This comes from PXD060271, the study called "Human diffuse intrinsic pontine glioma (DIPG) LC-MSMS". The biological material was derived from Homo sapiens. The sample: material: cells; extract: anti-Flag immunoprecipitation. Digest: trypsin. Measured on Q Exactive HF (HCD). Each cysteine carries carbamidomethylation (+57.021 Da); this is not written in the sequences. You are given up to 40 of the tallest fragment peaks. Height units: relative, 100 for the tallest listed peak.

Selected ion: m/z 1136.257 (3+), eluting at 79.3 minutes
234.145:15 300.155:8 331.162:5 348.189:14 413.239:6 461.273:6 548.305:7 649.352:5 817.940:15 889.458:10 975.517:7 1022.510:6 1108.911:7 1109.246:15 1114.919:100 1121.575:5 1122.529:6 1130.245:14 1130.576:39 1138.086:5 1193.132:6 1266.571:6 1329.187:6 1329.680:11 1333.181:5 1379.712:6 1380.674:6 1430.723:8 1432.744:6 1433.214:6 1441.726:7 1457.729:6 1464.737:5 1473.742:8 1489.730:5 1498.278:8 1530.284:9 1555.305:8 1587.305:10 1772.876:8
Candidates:
1. GIEILTDM[Oxidation]SRPVELSDRETLLNSATTSLNSK (confidence 90%)
Mods: oxidation on M8
Molecular formula: C142H244N40O54S
Calculated mass: 3405.7297 Da
Cleavages seen: 13 of 30
Precursor neutral mass: 3405.749 Da
Order taken from the database: G1-E3, L5-D7, M8-R10, P11-E13, L14-D16, R17-L21, N22-A24, S30-K31
Ion assignments:
234.145 15 y2
300.155 8 b3
331.162 5 y3-NH3
348.189 14 y3
413.239 6 b4
461.273 6 y4
548.305 7 y5
649.352 5 y6
817.940 15 y15++
889.458 10 unassigned
975.517 7 y18++
1022.510 6 y10
1108.911 7 unassigned
1109.246 15 unassigned
1114.919 100 p-CH4SO+++
1121.575 5 unassigned
1122.529 6 unassigned
1130.245 14 p-H2O+++
1130.576 39 p-NH3+++
1138.086 5 y21++
1193.132 6 b21++
1266.571 6 unassigned
1329.187 6 b24++
1329.680 11 b24++ M+1
1333.181 5 y24++
1379.712 6 b25++
1380.674 6 unassigned
1430.723 8 unassigned
1432.744 6 unassigned
1433.214 6 unassigned
1441.726 7 unassigned
1457.729 6 b13
1464.737 5 b27-H2O++
1473.742 8 b27++
1489.730 5 unassigned
1498.278 8 unassigned
1530.284 9 b28++
1555.305 8 unassigned
1587.305 10 b29++
1772.876 8 b16